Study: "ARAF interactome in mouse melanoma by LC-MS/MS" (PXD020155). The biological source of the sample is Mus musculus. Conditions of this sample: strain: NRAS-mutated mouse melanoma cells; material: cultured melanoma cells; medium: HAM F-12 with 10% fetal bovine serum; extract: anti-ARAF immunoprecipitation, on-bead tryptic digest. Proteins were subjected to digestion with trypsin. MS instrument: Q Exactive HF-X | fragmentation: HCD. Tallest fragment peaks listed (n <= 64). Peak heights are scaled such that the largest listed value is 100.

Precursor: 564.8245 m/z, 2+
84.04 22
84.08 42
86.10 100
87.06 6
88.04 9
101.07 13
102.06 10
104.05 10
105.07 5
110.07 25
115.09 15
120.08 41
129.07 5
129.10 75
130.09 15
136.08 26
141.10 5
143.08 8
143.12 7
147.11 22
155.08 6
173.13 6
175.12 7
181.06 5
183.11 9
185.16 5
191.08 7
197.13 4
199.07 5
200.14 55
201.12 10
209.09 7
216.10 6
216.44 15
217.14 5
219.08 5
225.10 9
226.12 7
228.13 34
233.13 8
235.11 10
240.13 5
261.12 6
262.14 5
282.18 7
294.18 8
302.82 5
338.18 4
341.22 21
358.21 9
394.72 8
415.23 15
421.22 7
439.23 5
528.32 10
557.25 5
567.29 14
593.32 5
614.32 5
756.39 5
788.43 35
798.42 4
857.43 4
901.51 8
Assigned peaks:
| m/z | ion |
|---|---|
| 84.08 | imm. K-NH3 |
| 86.10 | imm. L/I |
| 87.06 | a1 |
| 129.10 | y1-H2O |
| 130.09 | y1-NH3 |
| 136.08 | imm. Y |
| 147.11 | y1 |
| 155.08 | int GP |
| 200.14 | a2 |
| 228.13 | b2 |
| 233.13 | int PY-CO |
| 261.12 | int PY |
| 341.22 | b3 |
| 358.21 | y3 |
| 394.72 | y7²⁺ |
| 415.23 | y4 |
| 528.32 | y5 |
| 788.43 | y7 |
| 901.51 | y8 |
Proposed peptide: NLLPYLGPNK
P(correct): 99%
Molecular formula: C53H85N13O14 | Mass error: +0.5 ppm | Cleavages seen: 6 of 9 | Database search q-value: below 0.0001 | Source protein: Ras GTPase-activating protein 2 (Rasa2, P58069) | Organism: Mus musculus | Observed mass: 1127.634 Da